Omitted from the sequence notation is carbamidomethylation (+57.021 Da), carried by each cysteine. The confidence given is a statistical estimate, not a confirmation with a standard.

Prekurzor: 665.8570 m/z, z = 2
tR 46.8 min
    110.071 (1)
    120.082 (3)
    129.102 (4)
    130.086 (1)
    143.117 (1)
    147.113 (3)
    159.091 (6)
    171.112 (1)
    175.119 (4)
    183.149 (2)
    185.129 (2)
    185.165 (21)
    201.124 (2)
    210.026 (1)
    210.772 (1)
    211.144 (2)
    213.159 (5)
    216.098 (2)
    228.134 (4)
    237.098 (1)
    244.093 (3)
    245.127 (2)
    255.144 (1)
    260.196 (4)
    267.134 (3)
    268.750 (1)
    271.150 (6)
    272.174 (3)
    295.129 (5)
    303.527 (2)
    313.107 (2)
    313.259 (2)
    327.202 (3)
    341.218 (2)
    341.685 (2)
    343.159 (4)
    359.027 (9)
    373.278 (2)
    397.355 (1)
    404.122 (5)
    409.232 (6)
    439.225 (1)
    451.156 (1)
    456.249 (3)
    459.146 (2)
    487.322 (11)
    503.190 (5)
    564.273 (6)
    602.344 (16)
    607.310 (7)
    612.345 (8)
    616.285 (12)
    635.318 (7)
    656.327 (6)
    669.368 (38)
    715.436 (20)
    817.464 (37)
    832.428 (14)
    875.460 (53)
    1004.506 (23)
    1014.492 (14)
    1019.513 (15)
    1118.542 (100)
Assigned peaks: 147.113 -> y1 | 260.196 -> y2 | 373.278 -> y3 | 487.322 -> y4 | 602.344 -> y5 | 715.436 -> y6 | 875.460 -> y7 | 1004.506 -> y8 | 1118.542 -> y9 | 213.159 -> b2 | 327.202 -> b3 | 456.249 -> b4 | 616.285 -> b5 | 129.102 -> y1-H2O | 130.086 -> y1-NH3 | 607.310 -> y10-H2O++ | 439.225 -> b4-NH3 | 185.165 -> a2 | 216.098 -> internal NE-CO | 228.134 -> internal IN | 244.093 -> internal NE | 341.218 -> internal NLI | 343.159 -> internal LDN | 404.122 -> internal NEC | 503.190 -> internal CLDN
Shortlist:
  VINECLDNLIK	very strong, 99%
PTMs: only the fixed ones; Molecular formula: C57H99N15O19S; Theoretical neutral mass: 1329.6962 Da; Precursor error: +2.4 ppm; Bonds covered: 9 of 10; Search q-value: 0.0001; Protein match: Cytochrome P450 (CHLRE_01g027550v5, A0A2K3E6G3); Residues: 74-84; Taxon: Chlamydomonas reinhardtii; Observed mass: 1329.699 Da; Residues the ladder does not order: V1-I2

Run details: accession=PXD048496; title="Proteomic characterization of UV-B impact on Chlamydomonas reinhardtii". Sample from Chlamydomonas reinhardtii. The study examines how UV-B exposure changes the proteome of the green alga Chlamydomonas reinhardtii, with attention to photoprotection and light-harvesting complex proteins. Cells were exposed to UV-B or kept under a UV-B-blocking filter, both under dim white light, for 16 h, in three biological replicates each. Recorded for this sample: material: cells, membrane-enriched pellet; treatment: control (UV-B blocked); time: 16 h; medium: High Salt Medium. Protein digestion was performed with trypsin. Instrument = Q Exactive HF.